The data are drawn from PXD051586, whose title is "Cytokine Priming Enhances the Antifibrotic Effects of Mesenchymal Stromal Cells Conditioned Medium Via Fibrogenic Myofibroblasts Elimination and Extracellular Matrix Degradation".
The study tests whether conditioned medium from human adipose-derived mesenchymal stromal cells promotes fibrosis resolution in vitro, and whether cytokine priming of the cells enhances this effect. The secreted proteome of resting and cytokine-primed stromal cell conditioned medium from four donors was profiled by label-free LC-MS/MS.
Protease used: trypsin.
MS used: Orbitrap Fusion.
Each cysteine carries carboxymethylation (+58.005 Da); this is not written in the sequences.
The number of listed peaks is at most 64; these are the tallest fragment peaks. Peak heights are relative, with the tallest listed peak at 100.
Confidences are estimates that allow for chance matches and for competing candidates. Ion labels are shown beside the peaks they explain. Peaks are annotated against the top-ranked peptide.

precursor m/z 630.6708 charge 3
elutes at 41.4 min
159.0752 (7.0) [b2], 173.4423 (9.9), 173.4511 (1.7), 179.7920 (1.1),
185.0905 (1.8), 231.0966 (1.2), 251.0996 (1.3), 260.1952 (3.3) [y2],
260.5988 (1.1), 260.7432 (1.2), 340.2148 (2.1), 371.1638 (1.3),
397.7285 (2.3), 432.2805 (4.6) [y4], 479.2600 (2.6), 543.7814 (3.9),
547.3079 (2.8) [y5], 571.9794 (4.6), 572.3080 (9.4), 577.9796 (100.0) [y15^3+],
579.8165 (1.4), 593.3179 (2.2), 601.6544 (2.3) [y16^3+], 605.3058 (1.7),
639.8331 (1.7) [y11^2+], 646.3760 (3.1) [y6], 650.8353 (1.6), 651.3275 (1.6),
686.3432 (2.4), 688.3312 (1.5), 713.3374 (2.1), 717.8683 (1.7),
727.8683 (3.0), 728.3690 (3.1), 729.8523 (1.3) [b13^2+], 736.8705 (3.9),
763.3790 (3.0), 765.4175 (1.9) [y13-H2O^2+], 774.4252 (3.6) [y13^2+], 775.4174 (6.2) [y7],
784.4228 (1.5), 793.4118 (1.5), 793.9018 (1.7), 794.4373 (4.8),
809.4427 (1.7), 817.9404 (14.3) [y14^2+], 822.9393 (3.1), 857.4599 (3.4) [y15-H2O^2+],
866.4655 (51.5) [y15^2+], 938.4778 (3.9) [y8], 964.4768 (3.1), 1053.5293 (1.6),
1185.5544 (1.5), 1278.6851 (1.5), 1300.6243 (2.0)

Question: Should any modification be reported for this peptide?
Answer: The answer is no.

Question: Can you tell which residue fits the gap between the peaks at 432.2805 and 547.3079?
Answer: The separation is 115.0274, consistent with aspartate (D) at residue mass 115.0269.

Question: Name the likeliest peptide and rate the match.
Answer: SAPSLRPKDYEVDATLK (almost certain, 99%)